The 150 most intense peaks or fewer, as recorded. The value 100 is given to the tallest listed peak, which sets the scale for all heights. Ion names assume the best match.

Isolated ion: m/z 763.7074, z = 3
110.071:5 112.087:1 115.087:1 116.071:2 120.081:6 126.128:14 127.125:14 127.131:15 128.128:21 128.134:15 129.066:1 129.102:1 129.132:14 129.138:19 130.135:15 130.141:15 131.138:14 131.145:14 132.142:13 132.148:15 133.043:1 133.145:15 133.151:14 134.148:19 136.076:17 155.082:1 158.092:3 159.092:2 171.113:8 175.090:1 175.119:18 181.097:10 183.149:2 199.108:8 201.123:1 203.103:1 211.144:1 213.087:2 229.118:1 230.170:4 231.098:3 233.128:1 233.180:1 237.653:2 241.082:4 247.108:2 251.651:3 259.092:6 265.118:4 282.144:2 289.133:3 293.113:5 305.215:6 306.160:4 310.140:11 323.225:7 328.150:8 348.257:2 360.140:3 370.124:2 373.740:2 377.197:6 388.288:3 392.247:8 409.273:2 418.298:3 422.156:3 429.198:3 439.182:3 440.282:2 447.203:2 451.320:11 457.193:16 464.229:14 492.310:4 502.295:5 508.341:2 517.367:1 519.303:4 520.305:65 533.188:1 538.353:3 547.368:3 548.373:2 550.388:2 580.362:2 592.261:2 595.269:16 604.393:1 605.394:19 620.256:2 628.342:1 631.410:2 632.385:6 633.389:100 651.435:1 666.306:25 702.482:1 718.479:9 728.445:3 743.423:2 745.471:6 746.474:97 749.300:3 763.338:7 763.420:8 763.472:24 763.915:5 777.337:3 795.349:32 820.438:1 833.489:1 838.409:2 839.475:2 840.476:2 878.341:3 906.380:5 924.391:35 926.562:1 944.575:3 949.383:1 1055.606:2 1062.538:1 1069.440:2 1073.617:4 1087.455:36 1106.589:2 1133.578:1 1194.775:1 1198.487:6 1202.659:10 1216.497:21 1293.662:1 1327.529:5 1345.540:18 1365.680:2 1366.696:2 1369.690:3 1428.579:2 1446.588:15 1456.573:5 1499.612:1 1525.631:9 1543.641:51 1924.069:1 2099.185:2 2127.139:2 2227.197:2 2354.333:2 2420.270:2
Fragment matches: imm R-NH3 = 112.087; reporter = 126.128; reporter = 127.125; reporter = 127.131; reporter = 128.128; reporter = 128.134; reporter = 129.132; reporter = 129.138; reporter = 130.135; reporter = 130.141; reporter = 131.138; reporter = 131.145; reporter = 132.142; reporter = 132.148; reporter = 133.145; reporter = 133.151; reporter = 134.148; imm Y = 136.076; y1-NH3 = 158.092; PT-CO internal = 171.113; y1 = 175.119; PT-H2O internal = 181.097; LP-CO internal = 183.149; PT internal = 199.108; TE-CO internal = 203.103; LP internal = 211.144; TE-H2O internal = 213.087; TE internal = 231.098; EE-H2O internal = 241.082; EE internal = 259.092; EY-CO internal = 265.118; y2-NH3 = 289.133; EY internal = 293.113; whole tag = 305.215; y2 = 306.160; PTE-H2O internal = 310.140; PTE internal = 328.150; TEE internal = 360.140; y3 = 377.197; b1 = 392.247; EEY internal = 422.156; y4-NH3 = 447.203; PTEE internal = 457.193; y4 = 464.229; a2 = 492.310; b2-H2O = 502.295; b2 = 520.305; y5 = 595.269; a3 = 605.394; PTEEY internal = 620.256; b3 = 633.389; y6 = 666.306; a4 = 718.479; b4 = 746.474; PTEEYE internal = 749.300; y7-H2O = 777.337; y7 = 795.349; y8-H2O = 906.380; y8 = 924.391; b6-H2O = 926.562; b6 = 944.575; b7-H2O = 1055.606; y9-H2O = 1069.440; b7 = 1073.617; y9 = 1087.455; y10-H2O = 1198.487; b8 = 1202.659; y10 = 1216.497; y11-H2O = 1327.529; y11 = 1345.540; y12-H2O = 1428.579; y12 = 1446.588; y13-H2O = 1525.631; y13 = 1543.641
ID: [TMTpro]-SQILPTEEYEEAMSAMR, 0.99
PTMs: a TMTpro tag on the N-terminus
Molecular formula: C91[13C]7H158N22[15N]2O34S2
Theoretical neutral mass: 2288.0989 Da
Share of listed intensity explained: 83%
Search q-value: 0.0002
Observed mass: 2288.100 Da
Stretches of unproven order: none

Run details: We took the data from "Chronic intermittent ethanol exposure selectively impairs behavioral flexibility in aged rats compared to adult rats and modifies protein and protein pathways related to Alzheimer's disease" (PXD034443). Organism(s): Rattus norvegicus. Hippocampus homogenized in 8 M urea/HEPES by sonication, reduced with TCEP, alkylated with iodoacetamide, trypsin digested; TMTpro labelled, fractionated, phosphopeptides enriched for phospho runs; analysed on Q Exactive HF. Recorded for this sample: material: hippocampus; time: young adult (8 weeks old at start); tmt mix: ethanol gavage and water gavage rats; fraction: 16. The protease used was trypsin. Acquired on Q Exactive HF.